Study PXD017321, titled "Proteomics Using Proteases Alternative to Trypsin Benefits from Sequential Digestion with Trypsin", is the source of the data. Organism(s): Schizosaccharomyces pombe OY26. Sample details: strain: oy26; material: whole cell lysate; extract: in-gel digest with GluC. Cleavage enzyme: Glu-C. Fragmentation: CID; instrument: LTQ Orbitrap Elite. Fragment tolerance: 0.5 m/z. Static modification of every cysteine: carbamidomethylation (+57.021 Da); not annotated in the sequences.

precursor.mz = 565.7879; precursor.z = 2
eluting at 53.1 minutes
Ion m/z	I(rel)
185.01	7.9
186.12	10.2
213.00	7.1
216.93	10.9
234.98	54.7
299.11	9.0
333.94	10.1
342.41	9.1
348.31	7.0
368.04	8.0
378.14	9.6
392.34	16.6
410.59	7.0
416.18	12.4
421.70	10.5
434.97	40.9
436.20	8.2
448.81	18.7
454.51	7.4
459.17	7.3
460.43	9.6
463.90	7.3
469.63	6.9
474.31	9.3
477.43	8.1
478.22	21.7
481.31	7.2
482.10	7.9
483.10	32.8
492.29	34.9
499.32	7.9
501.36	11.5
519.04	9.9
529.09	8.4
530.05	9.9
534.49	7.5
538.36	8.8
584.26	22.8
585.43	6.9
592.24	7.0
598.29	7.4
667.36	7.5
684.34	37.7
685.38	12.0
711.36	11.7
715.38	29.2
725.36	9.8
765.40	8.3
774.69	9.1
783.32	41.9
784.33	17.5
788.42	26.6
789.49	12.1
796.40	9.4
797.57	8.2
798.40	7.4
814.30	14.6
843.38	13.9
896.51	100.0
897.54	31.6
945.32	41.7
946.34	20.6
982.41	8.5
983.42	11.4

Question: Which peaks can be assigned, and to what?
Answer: 234.98 [y2], 348.31 [y3], 584.26 [y5], 715.38 [y6], 814.30 [y7], 945.32 [y8], 186.12 [b2], 416.18 [b4], 684.34 [b6], 783.32 [b7], 392.34 [b7^2], 896.51 [b8], 983.42 [b9], 492.29 [b9^2], 216.93 [y2-H2O], 796.40 [y7-H2O], 299.11 [b3-H2O], 667.36 [b6-NH3], 765.40 [b7-H2O], 585.43 [y5+i], 685.38 [b6+i], 784.33 [b7+i], 897.54 [b8+i], 946.34 [y8+i]

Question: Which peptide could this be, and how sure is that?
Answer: GKMVMHVISE
Est. probability: 99%

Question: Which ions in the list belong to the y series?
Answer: y2, y3, y5, y6, y7 and y8.

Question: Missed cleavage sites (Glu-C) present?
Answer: There are none.